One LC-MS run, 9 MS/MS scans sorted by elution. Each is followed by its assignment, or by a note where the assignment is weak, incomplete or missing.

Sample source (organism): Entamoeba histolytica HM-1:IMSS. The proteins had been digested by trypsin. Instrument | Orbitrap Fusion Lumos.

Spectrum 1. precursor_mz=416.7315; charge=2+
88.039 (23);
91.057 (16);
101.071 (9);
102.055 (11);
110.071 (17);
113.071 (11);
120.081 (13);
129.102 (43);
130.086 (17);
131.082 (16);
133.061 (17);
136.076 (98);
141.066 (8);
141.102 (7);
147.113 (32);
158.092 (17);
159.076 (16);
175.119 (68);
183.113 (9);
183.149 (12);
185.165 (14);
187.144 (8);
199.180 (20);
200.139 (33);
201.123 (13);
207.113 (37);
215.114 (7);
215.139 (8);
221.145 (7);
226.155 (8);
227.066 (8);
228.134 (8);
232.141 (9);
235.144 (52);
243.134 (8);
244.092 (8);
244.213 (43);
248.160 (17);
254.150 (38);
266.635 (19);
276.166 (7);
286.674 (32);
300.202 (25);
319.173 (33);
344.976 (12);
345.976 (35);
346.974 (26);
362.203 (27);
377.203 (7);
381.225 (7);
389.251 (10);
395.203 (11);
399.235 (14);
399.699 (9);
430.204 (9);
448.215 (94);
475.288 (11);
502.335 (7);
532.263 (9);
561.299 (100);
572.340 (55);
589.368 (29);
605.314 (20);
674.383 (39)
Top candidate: GTLLESGR, confident
Modified residues: none; From protein: Guanine nucleotide exchange factor (EHI_072110, C4M614); Protein positions: 196-203; Organism: Entamoeba histolytica; Precursor neutral mass: 831.448 Da; Stretches of unproven order: G1-T2
Matched peaks:
175.119 y1+
232.141 y2+
319.173 y3+
448.215 y4+
561.299 y5+
674.383 y6+
159.076 b2+
158.092 y1-NH3+
215.114 y2-NH3+
430.204 y4-H2O+
141.066 b2-H2O+
254.150 b3-H2O+
131.082 a2+
102.055 imm E

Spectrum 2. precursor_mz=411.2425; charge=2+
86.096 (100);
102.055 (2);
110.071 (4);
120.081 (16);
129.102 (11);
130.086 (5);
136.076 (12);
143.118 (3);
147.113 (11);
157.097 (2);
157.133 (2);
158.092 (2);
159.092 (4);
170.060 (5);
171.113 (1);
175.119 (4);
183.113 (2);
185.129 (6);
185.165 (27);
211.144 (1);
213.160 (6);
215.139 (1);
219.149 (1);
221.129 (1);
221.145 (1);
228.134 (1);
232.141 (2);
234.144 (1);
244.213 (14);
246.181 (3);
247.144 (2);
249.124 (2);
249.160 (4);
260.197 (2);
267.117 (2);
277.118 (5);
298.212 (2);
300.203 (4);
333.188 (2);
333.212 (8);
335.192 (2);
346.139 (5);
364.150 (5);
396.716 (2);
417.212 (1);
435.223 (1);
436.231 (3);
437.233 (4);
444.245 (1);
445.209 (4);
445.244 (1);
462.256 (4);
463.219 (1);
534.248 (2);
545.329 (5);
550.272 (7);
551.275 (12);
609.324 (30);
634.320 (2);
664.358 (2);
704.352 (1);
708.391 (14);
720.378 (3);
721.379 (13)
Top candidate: IVFESVK, probable
Modified residues: none; From protein: Inosine-uridine preferring nucleoside hydrolase, putative (EHI_199960, C4M7L1); Protein positions: 177-183; Organism: Entamoeba histolytica; Precursor neutral mass: 820.470 Da; Stretches of unproven order: none
Matched peaks:
147.113 y1+
246.181 y2+
333.212 y3+
462.256 y4+
609.324 y5+
708.391 y6+
213.160 b2+
129.102 y1-H2O+
130.086 y1-NH3+
444.245 y4-H2O+
185.165 a2+
219.149 internal VF-CO
247.144 internal VF
249.124 internal FE-CO
277.118 internal FE
346.139 internal FES-H2O
364.150 internal FES
463.219 internal VFES
86.096 imm L/I
102.055 imm E
120.081 imm F

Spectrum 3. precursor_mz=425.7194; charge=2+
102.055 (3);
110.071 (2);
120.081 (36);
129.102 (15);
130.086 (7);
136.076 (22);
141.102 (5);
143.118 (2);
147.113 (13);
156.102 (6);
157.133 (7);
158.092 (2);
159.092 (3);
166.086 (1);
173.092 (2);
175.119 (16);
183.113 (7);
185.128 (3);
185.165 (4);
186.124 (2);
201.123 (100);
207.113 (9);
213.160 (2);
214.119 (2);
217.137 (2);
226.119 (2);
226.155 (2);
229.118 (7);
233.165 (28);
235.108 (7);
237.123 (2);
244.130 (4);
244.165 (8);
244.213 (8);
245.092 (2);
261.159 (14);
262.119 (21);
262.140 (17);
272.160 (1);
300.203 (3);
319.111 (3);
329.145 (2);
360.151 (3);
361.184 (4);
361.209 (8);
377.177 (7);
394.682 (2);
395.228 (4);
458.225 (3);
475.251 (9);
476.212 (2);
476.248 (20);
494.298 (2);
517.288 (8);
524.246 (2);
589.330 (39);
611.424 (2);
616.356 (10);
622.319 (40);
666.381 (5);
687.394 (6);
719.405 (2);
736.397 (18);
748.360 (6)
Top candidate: DIFNVDK, probable
Modified residues: none; From protein: Serine carboxypeptidase (S28) family protein (EHI_054530, C4M2I4); Protein positions: 366-372; Organism: Entamoeba histolytica; Precursor neutral mass: 849.424 Da; Stretches of unproven order: D1-I2
Matched peaks:
147.113 y1+
262.140 y2+
361.209 y3+
475.251 y4+
622.319 y5+
229.118 b2+
129.102 y1-H2O+
130.086 y1-NH3+
244.130 y2-H2O+
458.225 y4-NH3+
201.123 a2+
186.124 internal NV-CO
214.119 internal NV
233.165 internal IF-CO
261.159 internal IF
262.119 internal FN
329.145 internal NVD
361.184 internal FNV
476.212 internal FNVD
120.081 imm F

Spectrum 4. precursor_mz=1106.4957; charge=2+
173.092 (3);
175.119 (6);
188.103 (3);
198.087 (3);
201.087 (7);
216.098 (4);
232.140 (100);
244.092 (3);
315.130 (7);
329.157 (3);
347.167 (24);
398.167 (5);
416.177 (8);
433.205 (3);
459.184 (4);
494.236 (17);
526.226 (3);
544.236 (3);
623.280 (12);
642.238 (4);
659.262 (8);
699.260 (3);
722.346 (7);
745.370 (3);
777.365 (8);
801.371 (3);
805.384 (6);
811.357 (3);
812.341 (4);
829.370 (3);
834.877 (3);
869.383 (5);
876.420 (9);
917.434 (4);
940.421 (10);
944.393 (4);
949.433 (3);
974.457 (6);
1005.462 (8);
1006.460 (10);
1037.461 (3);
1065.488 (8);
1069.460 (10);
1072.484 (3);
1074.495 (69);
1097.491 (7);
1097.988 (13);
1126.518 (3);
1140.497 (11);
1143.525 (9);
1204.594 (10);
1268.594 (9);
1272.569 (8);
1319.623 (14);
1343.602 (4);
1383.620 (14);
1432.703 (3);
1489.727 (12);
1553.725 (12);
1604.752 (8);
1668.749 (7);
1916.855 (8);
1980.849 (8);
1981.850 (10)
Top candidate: AENTQDGIDKAEAM[Oxidation]VEFNGR as its M+1 isotope, probable
Modified residues: oxidation on M14; Precursor neutral mass: 2210.977 Da (M+1 peak); Stretches of unproven order: A1-E2, G7-I8, M14-N18
Matched peaks:
175.119 y1+
232.140 y2+
201.087 b2+
315.130 b3+
416.177 b4+
544.236 b5+
659.262 b6+
829.370 b8+
944.393 b9+
1072.484 b10+
1143.525 b11+
1272.569 b12+
1343.602 b13+
329.157 y3-NH3+
940.421 y17-NH3++
398.167 b4-H2O+
526.226 b5-H2O+
642.238 b6-NH3+
699.260 b7-NH3+
811.357 b8-H2O+
812.341 b8-NH3+
173.092 a2+
801.371 a8+
1097.491 precursor-NH3++
459.184 internal NTQD
1097.988 precursor-NH3++ isotope

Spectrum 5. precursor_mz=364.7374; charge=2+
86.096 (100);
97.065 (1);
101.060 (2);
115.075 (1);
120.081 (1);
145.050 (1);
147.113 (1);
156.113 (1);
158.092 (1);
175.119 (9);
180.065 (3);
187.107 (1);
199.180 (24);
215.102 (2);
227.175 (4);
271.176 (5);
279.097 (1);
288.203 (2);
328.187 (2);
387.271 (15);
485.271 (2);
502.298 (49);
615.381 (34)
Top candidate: IIINGAK, unlikely or LIQGGLK, unlikely
Precursor neutral mass: 727.460 Da
Matched peaks under the best match:
147.113 y1+
502.298 y5+
615.381 y6+
227.175 b2+
485.271 y5-NH3+
199.180 a2+
86.096 imm L/I

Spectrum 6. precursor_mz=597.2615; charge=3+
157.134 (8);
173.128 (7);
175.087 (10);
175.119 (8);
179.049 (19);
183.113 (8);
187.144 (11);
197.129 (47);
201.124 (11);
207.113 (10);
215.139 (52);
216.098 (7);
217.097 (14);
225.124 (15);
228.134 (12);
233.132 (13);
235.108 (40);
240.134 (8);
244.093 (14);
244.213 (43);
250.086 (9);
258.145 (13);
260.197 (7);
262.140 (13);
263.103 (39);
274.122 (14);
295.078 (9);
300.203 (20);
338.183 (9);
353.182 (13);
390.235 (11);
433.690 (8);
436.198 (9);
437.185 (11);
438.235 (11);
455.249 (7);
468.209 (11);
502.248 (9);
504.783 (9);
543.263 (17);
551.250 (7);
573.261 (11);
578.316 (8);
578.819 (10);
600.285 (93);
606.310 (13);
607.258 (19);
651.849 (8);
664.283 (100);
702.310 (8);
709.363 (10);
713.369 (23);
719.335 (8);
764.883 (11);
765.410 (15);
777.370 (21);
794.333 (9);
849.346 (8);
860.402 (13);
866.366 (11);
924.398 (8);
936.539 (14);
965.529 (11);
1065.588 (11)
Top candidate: VC[Carbamidomethyl]QEGYFLESNQC[Carbamidomethyl]R, unlikely
Precursor neutral mass: 1788.763 Da
Matched peaks:
175.119 y1+
664.283 y5+
468.209 y11+++
866.366 b7-H2O+

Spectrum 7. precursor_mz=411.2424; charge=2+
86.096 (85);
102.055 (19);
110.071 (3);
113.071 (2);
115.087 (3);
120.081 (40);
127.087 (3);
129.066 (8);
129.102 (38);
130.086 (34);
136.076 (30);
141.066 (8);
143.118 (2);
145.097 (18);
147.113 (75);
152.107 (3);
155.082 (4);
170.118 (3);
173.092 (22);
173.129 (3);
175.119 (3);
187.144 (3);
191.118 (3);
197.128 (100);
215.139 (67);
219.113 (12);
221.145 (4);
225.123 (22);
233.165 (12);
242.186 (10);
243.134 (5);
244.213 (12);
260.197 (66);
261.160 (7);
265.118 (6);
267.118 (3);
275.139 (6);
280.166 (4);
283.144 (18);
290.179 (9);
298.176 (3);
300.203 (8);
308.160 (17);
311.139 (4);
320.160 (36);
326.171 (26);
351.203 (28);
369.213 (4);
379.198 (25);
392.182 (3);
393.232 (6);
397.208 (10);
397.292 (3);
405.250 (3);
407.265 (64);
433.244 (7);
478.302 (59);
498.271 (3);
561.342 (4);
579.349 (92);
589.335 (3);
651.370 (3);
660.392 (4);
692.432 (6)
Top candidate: ELTAFLK, probable
Modified residues: none; From protein: EF-hand calcium-binding domain containing protein (EHI_173470, C4M6I6); Protein positions: 111-117; Organism: Entamoeba histolytica; Precursor neutral mass: 820.470 Da; Stretches of unproven order: none
Matched peaks:
147.113 y1+
260.197 y2+
407.265 y3+
478.302 y4+
579.349 y5+
290.179 y5++
692.432 y6+
243.134 b2+
129.102 y1-H2O+
130.086 y1-NH3+
242.186 y2-H2O+
561.342 y5-H2O+
225.123 b2-H2O+
326.171 b3-H2O+
397.208 b4-H2O+
102.055 a1+
215.139 a2+
145.097 internal TA-CO
155.082 internal TA-H2O
173.092 internal TA
191.118 internal AF-CO
219.113 internal AF
233.165 internal FL-CO
261.160 internal FL
320.160 internal TAF
433.244 internal LTAF
86.096 imm L/I
120.081 imm F

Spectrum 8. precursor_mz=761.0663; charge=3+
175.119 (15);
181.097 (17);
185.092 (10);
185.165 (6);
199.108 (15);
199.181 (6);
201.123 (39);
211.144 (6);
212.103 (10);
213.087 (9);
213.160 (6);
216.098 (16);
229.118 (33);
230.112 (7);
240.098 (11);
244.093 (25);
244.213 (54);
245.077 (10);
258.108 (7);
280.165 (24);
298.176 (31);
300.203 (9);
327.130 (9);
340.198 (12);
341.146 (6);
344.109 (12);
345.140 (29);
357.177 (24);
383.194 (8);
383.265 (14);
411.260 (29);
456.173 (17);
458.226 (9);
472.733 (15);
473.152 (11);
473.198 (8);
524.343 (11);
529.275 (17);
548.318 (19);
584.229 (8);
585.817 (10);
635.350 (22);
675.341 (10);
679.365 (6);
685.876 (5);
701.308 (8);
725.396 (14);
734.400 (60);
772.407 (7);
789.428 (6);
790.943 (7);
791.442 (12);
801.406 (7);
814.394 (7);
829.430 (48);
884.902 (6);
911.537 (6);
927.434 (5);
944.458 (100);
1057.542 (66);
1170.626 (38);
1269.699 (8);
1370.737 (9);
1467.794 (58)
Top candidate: VEQTNEIPTVIINGHSPLYR as its M+1 isotope, probable
Modified residues: none; Precursor neutral mass: 2280.177 Da (M+1 peak); Stretches of unproven order: V1-E2, N5-E6, P8-N13, P17-Y19
Matched peaks:
175.119 y1+
548.318 y4+
635.350 y5+
772.407 y6+
829.430 y7+
229.118 b2+
357.177 b3+
458.226 b4+
701.308 b6+
814.394 b7+
725.396 y13-NH3++
201.123 a2+
280.165 internal PTV-H2O
298.176 internal PTV
327.130 internal TNE-H2O
345.140 internal TNE
411.260 internal IPTV
473.198 internal EQTN
524.343 internal PTVII

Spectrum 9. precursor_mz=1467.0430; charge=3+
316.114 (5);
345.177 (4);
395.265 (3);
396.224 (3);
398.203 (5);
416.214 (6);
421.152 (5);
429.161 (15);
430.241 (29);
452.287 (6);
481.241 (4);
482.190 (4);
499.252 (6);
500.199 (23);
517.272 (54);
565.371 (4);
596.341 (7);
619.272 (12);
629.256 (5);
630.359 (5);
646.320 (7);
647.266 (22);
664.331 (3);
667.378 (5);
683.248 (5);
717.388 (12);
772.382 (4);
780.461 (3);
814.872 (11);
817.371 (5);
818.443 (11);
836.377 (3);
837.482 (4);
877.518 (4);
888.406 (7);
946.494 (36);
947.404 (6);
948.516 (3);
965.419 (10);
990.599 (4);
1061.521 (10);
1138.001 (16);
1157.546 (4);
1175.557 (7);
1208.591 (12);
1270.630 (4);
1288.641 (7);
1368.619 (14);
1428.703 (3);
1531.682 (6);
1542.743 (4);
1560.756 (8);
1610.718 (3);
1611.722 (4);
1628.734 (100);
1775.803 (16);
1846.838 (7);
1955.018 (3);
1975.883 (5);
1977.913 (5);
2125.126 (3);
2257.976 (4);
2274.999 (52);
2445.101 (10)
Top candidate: SSVAATFGDEPILGTNPLAIGIPSDEAFPYC[Carbamidomethyl]FDGATSISPTGR, probable
Modified residues: carbamidomethylation on C31; Precursor neutral mass: 4398.107 Da; Stretches of unproven order: S1-A4, T6-F7, G8-D9, P11-I12, G14-N16, P17-I20, G21-I22, P23-D25, G34-A35, P40-R43
Matched peaks:
430.241 y4+
517.272 y5+
630.359 y6+
717.388 y7+
818.443 y8+
946.494 y10+
1061.521 y11+
1208.591 y12+
1368.619 y13+
1531.682 y14+
1628.734 y15+
814.872 y15++
1775.803 y16+
888.406 y16++
1846.838 y17+
1975.883 y18+
2274.999 y21+
1138.001 y21++
2445.101 y23+
345.177 b4+
416.214 b5+
664.331 b7+
836.377 b9+
965.419 b10+
1175.557 b12+
1288.641 b13+
1560.756 b16+
1955.018 b20+
2125.126 b22+
1610.718 y15-H2O+
1611.722 y15-NH3+
2257.976 y21-NH3+
398.203 b5-H2O+
499.252 b6-H2O+
646.320 b7-H2O+
947.404 b10-H2O+
1157.546 b12-H2O+
1270.630 b13-H2O+
1428.703 b15-H2O+
1542.743 b16-H2O+
316.114 internal DEA
395.265 internal PLAI
396.224 internal NPLA
421.152 internal PYC[Carbamidomethyl]
429.161 internal PSDE
452.287 internal PLAIG
500.199 internal PSDEA
565.371 internal PLAIGI
596.341 internal PILGTN
647.266 internal PSDEAF
683.248 internal PYC[Carbamidomethyl]FD